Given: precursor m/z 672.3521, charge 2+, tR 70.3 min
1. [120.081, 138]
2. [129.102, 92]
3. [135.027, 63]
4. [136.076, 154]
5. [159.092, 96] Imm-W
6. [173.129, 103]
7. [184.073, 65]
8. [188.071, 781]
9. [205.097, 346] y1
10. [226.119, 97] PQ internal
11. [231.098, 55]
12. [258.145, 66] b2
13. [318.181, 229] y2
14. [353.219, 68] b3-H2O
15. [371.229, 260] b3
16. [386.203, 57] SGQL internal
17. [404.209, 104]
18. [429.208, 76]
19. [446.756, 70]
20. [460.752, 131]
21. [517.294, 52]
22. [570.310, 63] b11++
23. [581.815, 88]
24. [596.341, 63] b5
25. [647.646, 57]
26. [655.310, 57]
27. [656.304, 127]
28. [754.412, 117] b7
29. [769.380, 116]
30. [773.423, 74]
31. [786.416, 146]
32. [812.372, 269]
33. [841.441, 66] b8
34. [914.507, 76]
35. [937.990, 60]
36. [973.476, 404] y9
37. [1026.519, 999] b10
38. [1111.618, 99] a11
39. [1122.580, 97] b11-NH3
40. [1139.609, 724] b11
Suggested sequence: KELPQGTSGQLW
Reliability: near certain
Modified residues: none
Calculated monoisotopic mass: 1342.6881 Da
Mass error: +1.1 ppm
Explained intensity: 57%
Bonds covered: 7 of 11
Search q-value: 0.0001
Organism: Homo sapiens
Order not shown by the fragments: K1-E2, P4-Q5, G6-T7, G9-Q10

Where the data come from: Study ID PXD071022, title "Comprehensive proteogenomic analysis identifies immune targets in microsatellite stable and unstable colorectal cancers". The origin of the sample is Homo sapiens. Experimental condition: material: primary tumor tissue (sigmoid colon); clinical group: colon adenocarcinoma; extract: HLA class I peptides (W6/32 immunoprecipitation). These peptides were analyzed without prior protease digestion. Mass spectrometer used: Orbitrap Ascend.